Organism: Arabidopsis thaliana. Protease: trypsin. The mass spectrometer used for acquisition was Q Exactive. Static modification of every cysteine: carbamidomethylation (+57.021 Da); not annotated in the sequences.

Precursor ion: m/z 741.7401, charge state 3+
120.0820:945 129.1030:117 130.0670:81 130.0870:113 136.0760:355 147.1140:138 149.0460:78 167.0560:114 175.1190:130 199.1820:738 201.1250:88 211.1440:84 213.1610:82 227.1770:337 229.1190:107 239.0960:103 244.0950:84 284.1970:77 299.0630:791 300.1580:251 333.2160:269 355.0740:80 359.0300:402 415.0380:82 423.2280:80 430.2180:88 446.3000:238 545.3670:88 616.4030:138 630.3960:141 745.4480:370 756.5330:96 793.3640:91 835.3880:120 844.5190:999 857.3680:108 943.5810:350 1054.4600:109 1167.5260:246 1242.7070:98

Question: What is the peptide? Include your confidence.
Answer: LISGDSDFFANLVVEAVLSVK (0.99)

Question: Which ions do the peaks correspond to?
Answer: y8+ = 844.5190, immonium F = 120.0820, a2+ = 199.1820, y7+ = 745.4480, y9+ = 943.5810, b2+ = 227.1770, y3+ = 333.2160, int VEA = 300.1580, b11+ = 1167.5260, y4+ = 446.3000, y1+ = 147.1140, y6+ = 616.4030, b8+ = 835.3880, y1-H2O+ = 129.1030, y1-NH3+ = 130.0870, int VE = 229.1190, int IS = 201.1250, y5+ = 545.3670, int LV = 213.1610, int AVL = 284.1970